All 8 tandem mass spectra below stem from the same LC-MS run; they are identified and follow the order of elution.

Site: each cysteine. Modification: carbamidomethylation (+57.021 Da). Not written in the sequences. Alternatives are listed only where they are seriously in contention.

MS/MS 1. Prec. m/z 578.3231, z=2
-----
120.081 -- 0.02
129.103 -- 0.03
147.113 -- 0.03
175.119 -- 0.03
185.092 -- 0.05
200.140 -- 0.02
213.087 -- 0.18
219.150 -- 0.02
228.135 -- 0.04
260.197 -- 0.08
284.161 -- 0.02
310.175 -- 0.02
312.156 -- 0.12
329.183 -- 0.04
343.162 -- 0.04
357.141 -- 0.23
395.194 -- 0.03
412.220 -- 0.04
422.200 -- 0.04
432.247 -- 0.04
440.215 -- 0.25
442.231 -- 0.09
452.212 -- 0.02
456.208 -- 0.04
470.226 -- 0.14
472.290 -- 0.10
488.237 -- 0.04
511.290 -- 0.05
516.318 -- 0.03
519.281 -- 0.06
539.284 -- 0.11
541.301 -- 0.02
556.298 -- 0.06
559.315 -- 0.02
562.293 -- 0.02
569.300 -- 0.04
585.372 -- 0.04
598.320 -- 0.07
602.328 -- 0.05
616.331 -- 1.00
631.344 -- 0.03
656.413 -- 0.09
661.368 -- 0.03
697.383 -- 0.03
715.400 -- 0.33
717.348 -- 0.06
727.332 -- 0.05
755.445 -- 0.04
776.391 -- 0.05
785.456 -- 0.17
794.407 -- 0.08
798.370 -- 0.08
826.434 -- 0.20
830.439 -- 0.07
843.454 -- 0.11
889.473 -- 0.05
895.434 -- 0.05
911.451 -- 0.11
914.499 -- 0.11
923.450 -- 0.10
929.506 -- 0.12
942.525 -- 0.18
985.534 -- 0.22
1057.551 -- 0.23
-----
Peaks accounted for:
  175.119 y1
  472.290 y4
  585.372 y5
  656.413 y6
  785.456 y7
  914.499 y8
  985.534 y9
Top hit: AVAEEAIPTVR (0.90)

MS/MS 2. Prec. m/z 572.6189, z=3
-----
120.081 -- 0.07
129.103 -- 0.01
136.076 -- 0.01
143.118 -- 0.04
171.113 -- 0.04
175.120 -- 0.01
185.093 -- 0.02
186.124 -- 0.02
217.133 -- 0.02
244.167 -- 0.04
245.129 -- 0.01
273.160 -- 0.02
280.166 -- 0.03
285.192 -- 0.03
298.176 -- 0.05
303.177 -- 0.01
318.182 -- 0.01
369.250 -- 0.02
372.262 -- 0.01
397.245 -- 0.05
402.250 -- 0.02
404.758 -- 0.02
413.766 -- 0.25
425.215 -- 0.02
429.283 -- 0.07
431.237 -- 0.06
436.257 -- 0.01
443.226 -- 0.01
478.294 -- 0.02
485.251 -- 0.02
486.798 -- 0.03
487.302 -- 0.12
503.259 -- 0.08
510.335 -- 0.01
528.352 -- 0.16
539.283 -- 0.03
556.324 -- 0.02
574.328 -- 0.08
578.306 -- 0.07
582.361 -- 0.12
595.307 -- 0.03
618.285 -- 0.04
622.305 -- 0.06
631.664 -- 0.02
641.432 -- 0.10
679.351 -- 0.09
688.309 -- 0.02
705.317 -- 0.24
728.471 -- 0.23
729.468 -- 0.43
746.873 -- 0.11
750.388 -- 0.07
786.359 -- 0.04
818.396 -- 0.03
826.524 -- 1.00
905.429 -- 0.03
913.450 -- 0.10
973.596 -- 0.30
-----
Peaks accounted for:
  175.120 y1
  303.177 y2
  431.237 y4
  578.306 y5
  679.351 y6
  750.388 y7
  913.450 y8
  503.259 b4
  485.251 b4-H2O
  622.305 b5-H2O
  786.359 b6-NH3
  120.081 imm(F)
  136.076 imm(Y)
Top hit: QFVQHYYATFGAQR (0.90)
Likely also present: AVFPSIVGKPK/2 at m/z 571.85, with b2 171.113, y2 244.167, b3 318.182, y3 372.262, y4 429.283, y5 528.352, y6 641.432

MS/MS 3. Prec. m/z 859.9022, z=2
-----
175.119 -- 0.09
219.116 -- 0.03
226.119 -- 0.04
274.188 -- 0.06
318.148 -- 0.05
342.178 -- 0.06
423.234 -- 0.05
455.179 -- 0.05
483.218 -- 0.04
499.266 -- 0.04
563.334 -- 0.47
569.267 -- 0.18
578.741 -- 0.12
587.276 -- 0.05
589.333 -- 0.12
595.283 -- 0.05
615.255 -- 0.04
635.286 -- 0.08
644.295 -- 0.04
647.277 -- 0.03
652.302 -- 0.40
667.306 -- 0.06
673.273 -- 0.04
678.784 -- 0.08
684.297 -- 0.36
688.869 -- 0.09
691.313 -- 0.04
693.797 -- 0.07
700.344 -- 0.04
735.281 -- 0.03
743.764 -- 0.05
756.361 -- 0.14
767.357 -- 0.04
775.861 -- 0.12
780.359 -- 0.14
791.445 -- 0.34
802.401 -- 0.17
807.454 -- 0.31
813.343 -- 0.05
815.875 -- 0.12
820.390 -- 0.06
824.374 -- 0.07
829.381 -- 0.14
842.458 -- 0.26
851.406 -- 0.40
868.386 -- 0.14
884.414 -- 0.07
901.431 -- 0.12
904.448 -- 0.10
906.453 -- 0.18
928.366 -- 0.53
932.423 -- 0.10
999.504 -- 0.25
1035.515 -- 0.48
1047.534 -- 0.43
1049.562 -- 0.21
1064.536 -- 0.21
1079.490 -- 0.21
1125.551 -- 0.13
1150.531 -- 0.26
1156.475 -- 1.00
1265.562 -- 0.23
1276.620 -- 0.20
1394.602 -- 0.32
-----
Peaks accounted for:
  175.119 y1
  274.188 y2
  563.334 y5
  791.445 y7
  906.453 y8
  1035.515 y9
  1150.531 y10
  1265.562 y11
  1394.602 y12
  775.861 y13++
  824.374 y14++
  569.267 b5
  684.297 b6
  813.343 b7
  928.366 b8
  1156.475 b10
  578.741 b10++
  767.357 y13-NH3++
  815.875 y14-NH3++
  678.784 b12-H2O++
  851.406 prec-NH3++
Top hit: APREDDEDLDFAAVR (0.99)

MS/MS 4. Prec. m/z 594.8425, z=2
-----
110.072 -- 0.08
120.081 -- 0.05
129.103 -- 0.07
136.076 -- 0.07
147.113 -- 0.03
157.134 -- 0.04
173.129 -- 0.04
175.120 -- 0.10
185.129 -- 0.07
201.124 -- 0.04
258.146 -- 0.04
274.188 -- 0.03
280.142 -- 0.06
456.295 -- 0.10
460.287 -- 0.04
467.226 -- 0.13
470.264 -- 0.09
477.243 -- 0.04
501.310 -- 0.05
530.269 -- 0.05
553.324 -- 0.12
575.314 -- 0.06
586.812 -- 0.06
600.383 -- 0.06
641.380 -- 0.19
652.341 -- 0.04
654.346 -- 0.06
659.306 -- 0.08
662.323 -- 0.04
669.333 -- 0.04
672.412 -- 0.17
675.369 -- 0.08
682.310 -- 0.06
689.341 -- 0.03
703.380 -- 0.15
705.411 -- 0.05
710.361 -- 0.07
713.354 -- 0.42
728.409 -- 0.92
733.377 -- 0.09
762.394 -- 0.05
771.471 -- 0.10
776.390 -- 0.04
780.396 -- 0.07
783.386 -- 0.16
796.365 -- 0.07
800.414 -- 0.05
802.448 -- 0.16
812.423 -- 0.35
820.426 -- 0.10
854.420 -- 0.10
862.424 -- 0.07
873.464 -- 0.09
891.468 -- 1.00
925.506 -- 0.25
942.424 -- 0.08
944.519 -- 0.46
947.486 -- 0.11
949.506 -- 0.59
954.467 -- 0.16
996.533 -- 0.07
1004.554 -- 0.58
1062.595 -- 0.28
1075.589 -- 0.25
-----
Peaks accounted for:
  175.120 y1
  456.295 y4
  641.380 y6
  728.409 y7
  891.468 y8
  1004.554 y9
  1075.589 y10
  185.129 b2
  873.464 y8-H2O
  812.423 b8-H2O
  925.506 b9-H2O
  157.134 a2
  136.076 imm(Y)
Top hit: IALYSGQPLAR (0.99)

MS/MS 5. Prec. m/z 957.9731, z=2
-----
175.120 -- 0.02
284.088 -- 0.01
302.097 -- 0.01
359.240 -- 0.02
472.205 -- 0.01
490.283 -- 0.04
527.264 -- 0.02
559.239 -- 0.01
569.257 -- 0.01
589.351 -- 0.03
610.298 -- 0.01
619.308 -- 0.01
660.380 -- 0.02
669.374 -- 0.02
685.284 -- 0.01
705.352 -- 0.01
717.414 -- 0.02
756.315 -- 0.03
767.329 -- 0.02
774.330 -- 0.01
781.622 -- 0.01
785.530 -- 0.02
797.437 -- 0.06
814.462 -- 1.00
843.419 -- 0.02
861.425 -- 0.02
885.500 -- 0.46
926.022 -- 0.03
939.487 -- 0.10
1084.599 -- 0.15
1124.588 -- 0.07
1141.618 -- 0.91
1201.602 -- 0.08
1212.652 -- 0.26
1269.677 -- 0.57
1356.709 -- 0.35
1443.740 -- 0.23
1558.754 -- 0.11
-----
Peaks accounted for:
  175.120 y1
  359.240 y3
  490.283 y4
  589.351 y5
  717.414 y7
  814.462 y8
  885.500 y9
  1084.599 y11
  1141.618 y12
  1212.652 y13
  1269.677 y14
  1356.709 y15
  1443.740 y16
  472.205 b5
  559.239 b6
  774.330 b9
  797.437 y8-NH3
  1124.588 y12-NH3
  685.284 b8-H2O
  756.315 b9-H2O
  284.088 int. EGD-H2O
  302.097 int. EGD
  527.264 int. PGAVMA
Top hit: GLEGDSSGAGQAAPGAVMALR (0.99)

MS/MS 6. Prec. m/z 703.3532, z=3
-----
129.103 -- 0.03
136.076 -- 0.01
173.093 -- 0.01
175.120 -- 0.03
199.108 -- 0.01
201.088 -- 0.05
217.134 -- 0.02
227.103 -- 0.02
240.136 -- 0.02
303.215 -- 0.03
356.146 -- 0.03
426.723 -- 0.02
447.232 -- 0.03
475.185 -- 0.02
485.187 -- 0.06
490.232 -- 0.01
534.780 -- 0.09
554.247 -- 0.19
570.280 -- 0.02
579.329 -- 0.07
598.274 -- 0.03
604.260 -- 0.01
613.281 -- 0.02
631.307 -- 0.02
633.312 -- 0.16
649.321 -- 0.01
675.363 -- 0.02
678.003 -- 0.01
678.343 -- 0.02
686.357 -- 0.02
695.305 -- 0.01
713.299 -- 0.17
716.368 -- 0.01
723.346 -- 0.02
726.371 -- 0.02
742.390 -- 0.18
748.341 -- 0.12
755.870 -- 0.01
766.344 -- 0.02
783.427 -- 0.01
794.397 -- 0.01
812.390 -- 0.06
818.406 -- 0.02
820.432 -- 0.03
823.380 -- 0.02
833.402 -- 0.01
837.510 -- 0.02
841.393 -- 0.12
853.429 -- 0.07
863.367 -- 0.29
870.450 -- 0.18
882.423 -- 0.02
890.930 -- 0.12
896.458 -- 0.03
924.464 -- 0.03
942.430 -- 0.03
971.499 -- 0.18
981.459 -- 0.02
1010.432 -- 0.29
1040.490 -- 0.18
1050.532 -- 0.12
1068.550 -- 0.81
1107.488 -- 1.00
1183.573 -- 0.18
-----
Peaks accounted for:
  175.120 y1
  303.215 y2
  579.329 y4
  742.390 y5
  870.450 y6
  971.499 y7
  1068.550 y8
  534.780 y8++
  1183.573 y9
  890.930 y14++
  812.390 b7
  1040.490 b9
  853.429 y6-NH3
  426.723 y6-H2O++
  1050.532 y8-H2O
  833.402 y13-H2O++
  882.423 y14-NH3++
  199.108 int. PT
  227.103 int. PE
  356.146 int. PEE
  485.187 int. PEEE
  490.232 int. PTQY
  598.274 int. PEEEL
  713.299 int. PEEELD
  766.344 int. PTQYFE
  136.076 imm(Y)
Top hit: AQKPEEELDPTQYFEKR (0.99)
Likely also present: AEVPFDDWGQSR/2 at m/z 703.82, with b2 201.088, y4 447.232, y5 633.312, y6 748.341, y7 863.367, y8 1010.432, y9 1107.488

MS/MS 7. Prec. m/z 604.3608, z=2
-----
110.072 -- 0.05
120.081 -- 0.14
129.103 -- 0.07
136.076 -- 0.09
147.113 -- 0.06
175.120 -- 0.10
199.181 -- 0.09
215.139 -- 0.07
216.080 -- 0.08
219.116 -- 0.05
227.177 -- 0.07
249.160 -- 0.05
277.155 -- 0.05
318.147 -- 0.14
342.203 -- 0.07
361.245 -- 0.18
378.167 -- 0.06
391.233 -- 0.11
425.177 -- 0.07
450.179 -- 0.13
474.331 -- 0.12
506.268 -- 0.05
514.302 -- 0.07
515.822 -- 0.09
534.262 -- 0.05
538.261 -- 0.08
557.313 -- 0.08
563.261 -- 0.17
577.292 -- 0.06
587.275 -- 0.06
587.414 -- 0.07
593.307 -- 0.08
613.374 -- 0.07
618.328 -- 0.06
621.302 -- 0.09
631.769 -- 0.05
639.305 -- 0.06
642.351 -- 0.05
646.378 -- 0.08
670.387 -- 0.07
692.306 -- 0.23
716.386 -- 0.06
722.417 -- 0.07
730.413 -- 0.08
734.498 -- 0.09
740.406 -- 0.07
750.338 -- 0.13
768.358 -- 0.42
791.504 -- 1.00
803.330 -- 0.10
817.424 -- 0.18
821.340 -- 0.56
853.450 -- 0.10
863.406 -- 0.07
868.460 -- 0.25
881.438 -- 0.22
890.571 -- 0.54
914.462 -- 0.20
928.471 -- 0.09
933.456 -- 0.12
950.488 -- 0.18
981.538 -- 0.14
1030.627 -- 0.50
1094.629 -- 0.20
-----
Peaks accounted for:
  147.113 y1
  361.245 y3
  474.331 y4
  587.414 y5
  791.504 y7
  890.571 y8
  1094.629 y10
  318.147 b3
  621.302 b6
  129.103 y1-H2O
  1030.627 y10-CH4SO
  557.313 b6-CH4SO
  716.386 b7-H2O
  120.081 imm(F)
Top hit: IGM(ox)VGFLITLK (0.99)

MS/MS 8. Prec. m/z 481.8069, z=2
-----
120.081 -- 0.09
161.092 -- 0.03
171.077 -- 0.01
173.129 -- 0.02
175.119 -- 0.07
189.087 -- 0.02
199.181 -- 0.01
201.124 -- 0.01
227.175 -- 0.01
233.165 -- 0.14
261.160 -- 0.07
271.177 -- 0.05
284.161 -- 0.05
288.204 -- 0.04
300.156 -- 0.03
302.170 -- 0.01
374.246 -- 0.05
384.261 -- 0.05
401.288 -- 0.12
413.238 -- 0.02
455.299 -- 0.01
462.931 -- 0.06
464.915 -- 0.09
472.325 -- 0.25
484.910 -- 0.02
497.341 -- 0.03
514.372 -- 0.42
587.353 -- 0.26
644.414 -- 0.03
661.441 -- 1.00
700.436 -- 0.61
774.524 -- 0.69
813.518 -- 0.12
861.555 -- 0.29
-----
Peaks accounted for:
  175.119 y1
  288.204 y2
  401.288 y3
  514.372 y4
  661.441 y5
  774.524 y6
  861.555 y7
  189.087 b2
  302.170 b3
  271.177 y2-NH3
  384.261 y3-NH3
  497.341 y4-NH3
  644.414 y5-NH3
  171.077 b2-H2O
  284.161 b3-H2O
  161.092 a2
  173.129 int. SL-CO
  199.181 int. LL-CO
  201.124 int. SL
  227.175 int. LL
  120.081 imm(F)
Top hit: TSLFLLLR (0.99)
Likely also present: FLLDALIR/2 at m/z 480.80, with b2 261.160, b3 374.246, y4 472.325, y5 587.353, y6 700.436, y7 813.518

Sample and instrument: Species in the dataset: Homo sapiens and Toxoplasma gondii RH. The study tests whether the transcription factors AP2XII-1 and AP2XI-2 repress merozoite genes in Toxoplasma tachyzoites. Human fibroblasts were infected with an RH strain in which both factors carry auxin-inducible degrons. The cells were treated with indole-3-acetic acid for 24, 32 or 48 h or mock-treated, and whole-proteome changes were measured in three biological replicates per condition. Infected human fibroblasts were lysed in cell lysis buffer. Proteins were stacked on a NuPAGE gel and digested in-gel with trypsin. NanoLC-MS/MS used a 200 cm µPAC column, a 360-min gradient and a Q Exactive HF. Conditions of this sample: strain: RH AP2XII-1 mAID / AP2XI-2 mAID; material: infected human foreskin fibroblast cells; genotype: AP2XII-1 and AP2XI-2 conditional double knockdown (auxin-inducible degron); treatment: indole-3-acetic acid (AP2 depletion); time: 48 h; medium: DMEM with 10% fetal bovine serum. Enzyme used for proteolysis: trypsin. MS instrument: Q Exactive HF.